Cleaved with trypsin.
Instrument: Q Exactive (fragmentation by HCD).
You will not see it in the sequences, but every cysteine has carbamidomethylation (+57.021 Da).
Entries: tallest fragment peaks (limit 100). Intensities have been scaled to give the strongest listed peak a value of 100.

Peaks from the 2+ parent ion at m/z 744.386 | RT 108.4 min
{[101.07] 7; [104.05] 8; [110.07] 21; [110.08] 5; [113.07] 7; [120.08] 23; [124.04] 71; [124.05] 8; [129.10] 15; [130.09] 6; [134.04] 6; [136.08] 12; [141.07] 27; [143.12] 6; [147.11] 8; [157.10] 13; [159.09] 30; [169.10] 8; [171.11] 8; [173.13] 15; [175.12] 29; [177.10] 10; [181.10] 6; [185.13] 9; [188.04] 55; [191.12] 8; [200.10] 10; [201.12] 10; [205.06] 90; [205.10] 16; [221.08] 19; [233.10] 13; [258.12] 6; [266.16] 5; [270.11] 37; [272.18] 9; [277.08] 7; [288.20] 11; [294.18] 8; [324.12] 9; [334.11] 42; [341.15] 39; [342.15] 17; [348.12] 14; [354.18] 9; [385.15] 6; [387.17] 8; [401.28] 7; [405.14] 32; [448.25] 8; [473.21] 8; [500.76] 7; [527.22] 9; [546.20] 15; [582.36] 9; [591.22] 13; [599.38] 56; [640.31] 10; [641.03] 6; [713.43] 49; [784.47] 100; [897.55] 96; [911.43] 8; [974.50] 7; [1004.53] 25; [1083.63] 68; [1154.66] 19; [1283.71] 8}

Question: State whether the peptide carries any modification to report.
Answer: Yes, it carries oxidation on M2.

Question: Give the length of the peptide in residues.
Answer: The peptide has 13 residues.

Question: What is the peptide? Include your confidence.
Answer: GM[+15.9949]EAWLANPTLLR
Assignment confidence: very high, 99%

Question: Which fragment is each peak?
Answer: y1+ at 175.12; y2+ at 288.20; y3+ at 401.28; y5+ at 599.38; y6+ at 713.43; y7+ at 784.47; y8+ at 897.55; y9+ at 1083.63; y10+ at 1154.66; y11+ at 1283.71; b2+ at 205.06; b3+ at 334.11; b4+ at 405.14; b5+ at 591.22; y5-NH3+ at 582.36; b2-CH4SO+ at 141.07; b3-CH4SO+ at 270.11; b4-CH4SO+ at 341.15; b5-CH4SO+ at 527.22; b6-CH4SO+ at 640.31; int LA at 185.13; int AW at 258.12; int M[+15.9949]E at 277.08; int M[+15.9949]EA at 348.12; int EAW at 387.17; Imm-M at 104.05; Imm-W at 159.09

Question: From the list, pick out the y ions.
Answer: y1, y2, y3, y5, y6, y7, y8, y9, y10 and y11.

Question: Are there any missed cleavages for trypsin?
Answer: None present.